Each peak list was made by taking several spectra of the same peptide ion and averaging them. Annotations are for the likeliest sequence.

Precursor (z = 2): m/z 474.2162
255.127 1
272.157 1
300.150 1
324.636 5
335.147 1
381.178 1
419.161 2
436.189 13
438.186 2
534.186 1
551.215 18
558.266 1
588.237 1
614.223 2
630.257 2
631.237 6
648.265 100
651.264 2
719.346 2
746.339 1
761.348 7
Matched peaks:
y2	335.147
y3	436.189
y4	551.215
y5	648.265
y5++	324.636
y6	761.348
y6++	381.178
b3	300.150
y3-NH3	419.161
y4-NH3	534.186
y5-H2O	630.257
y5-NH3	631.237
a3	272.157
First choice: DALPDTC(cam)R
Assignment confidence: 99%

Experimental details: The sample under study is from Zea mays. Which fragmentation method? CID.